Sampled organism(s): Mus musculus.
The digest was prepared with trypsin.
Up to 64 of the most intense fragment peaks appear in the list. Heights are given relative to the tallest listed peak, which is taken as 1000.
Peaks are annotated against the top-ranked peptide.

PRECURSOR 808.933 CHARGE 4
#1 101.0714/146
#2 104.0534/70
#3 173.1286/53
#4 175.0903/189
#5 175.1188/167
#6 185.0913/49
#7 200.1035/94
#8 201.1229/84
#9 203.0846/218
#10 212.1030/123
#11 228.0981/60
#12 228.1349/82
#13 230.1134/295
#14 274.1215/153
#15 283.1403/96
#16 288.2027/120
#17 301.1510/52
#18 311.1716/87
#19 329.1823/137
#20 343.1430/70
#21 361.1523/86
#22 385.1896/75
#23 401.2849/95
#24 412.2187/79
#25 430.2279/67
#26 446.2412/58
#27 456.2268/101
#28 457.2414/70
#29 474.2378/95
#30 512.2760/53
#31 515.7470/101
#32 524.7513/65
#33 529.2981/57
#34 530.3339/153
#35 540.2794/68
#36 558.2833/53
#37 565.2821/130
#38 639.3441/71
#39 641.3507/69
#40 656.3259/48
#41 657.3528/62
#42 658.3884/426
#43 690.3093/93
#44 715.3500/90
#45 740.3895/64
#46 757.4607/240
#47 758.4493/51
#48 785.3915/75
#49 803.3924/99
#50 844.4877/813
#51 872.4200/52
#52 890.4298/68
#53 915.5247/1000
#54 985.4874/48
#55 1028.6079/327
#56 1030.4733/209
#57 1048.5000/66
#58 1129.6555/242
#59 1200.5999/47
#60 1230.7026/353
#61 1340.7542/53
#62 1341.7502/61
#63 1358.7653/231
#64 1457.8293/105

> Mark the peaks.
175.12 y1+ +R, 288.20 y2+ +L, 401.28 y3+ +L, 530.33 y4+ +E, 658.39 y5+ +Q, 757.46 y6+ +V, 844.49 y7+ +S, 915.52 y8+ +A, 1028.61 y9+ +L, 1129.66 y10+ +T, 1230.70 y11+ +T, 1358.77 y12+ +Q, 1457.83 y13+ +V, 203.08 b2+ +MA, 274.12 b3+ +A, 361.15 b4+ +S, 474.24 b5+ +L, 690.31 b7+ +SE, 803.39 b8+ +L, 890.43 b9+ +S, 1048.50 b11+ +GT, 1340.75 y12-H2O+, 343.14 b4-H2O+, 456.23 b5-H2O+, 785.39 b8-H2O+, 872.42 b9-H2O+, 1200.60 b13-H2O+, 175.09 a2+, 446.24 a5+, 173.13 int SL-CO, 200.10 int AQ, 201.12 int SL, 212.10 int QT-H2O, 228.13 int QV, 230.11 int QT, 283.14 int AQT-H2O, 301.15 int AQT, 311.17 int QTV-H2O, 329.18 int QTV, 430.23 int QTVT, 457.24 int TQVQ, 101.07 imm Q, 104.05 imm M, 1341.75 y12-H2O+ isotope

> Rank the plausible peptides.
MAASLSELSGTVAQTVTQVQTTLASVQELLR
Match probability: 0.99

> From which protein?
Peroxisomal membrane protein PEX14 (Pex14, Q9R0A0), residues 148 to 178.